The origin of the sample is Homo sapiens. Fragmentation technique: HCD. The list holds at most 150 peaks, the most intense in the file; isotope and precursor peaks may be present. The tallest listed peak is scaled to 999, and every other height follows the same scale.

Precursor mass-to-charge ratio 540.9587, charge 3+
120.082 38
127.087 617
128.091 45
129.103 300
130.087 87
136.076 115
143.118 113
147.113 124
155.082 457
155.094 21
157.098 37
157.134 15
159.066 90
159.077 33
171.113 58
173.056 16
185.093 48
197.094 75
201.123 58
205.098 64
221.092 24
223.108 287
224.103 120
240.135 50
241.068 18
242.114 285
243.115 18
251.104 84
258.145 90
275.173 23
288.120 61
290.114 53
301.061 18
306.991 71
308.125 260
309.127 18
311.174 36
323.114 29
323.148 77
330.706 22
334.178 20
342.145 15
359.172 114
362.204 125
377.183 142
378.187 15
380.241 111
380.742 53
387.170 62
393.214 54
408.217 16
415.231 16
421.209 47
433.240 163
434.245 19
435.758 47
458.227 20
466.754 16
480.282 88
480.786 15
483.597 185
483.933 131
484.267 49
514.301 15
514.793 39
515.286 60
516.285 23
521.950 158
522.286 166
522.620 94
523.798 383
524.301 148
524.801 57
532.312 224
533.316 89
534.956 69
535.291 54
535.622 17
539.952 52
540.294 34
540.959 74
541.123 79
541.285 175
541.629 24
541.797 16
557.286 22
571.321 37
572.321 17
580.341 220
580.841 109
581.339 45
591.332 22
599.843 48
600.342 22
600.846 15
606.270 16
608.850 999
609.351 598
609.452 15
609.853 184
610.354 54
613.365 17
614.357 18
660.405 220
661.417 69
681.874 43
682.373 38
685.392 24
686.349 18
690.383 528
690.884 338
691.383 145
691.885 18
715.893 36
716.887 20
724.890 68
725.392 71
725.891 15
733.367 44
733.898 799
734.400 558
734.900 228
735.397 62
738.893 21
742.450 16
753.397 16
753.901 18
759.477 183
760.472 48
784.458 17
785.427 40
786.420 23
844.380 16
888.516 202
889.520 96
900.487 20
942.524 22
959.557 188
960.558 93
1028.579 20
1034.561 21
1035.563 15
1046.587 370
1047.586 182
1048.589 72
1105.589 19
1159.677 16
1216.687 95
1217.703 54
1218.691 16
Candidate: GPSYGLSAEVKNKIAS - almost certain, 99%
Modified residues: none; Molecular formula: C71H117N19O24; Calculated monoisotopic mass: 1619.8519 Da; Matched intensity: 78%; Cleavages seen: 11 of 15; Taxon: Homo sapiens; Observed mass: 1619.854 Da
Assignments: 127.087 a_2, 128.091 a_2 iso1, 136.076 imm. Y, 143.118 int GL-CO, 155.082 b_2, 157.098 int PS-CO, 159.077 y_2-H2O, 171.113 int GL, 185.093 int PS, 201.123 y_4-NH3++, 221.092 int YG, 223.108 int SY-CO, 224.103 b_3-H2O, 242.114 b_3, 243.115 b_3 iso1, 251.104 int SY, 258.145 y_5-NH3++, 288.120 int SAE, 290.114 int SYG-H2O, 308.125 int SYG, 309.127 int SYG iso1, 330.706 y_6++, 334.178 int YGL, 380.241 y_7++, 380.742 y_7++ iso1, 387.170 b_4-H2O, 421.209 int SYGL, 435.758 y_8-H2O++, 480.282 y_9++, 480.786 y_9++ iso1, 514.301 y_5-H2O, 514.793 y_10-H2O++, 515.286 y_5-NH3, 516.285 y_5-NH3 iso1, 521.950 y_15+++, 522.286 y_15+++ iso1, 522.620 y_15+++ iso2, 523.798 y_10++, 524.301 y_10++ iso1, 524.801 y_10++ iso2, 532.312 y_5, 533.316 y_5 iso1, 534.956 precursor-H2O+++, 535.291 precursor-H2O+++ iso1, 535.622 precursor-H2O+++ iso2, 540.959 precursor+++, 580.341 y_11++, 580.841 y_11++ iso1, 581.339 y_11++ iso2, 599.843 y_12-H2O++, 600.342 y_12-H2O++ iso1, 600.846 y_12-H2O++ iso2, 608.850 y_12++, 609.351 y_12++ iso1, 609.853 y_12++ iso2, 610.354 y_12++ iso3, 660.405 y_6, 681.874 y_13-NH3++, 682.373 y_13-NH3++ iso1, 690.383 y_13++, 690.884 y_13++ iso1, 691.383 y_13++ iso2, 691.885 y_13++ iso3, 724.890 y_14-H2O++, 725.392 y_14-NH3++, 725.891 y_14-NH3++ iso1, 733.898 y_14++, 734.400 y_14++ iso1, 734.900 y_14++ iso2, 735.397 y_14++ iso3, 742.450 y_7-NH3, 759.477 y_7, 844.380 b_9-H2O, 888.516 y_8, 889.520 y_8 iso1, 942.524 y_9-NH3, 959.557 y_9, 960.558 y_9 iso1, 1028.579 y_10-H2O, 1046.587 y_10, 1047.586 y_10 iso1, 1048.589 y_10 iso2, 1159.677 y_11, 1216.687 y_12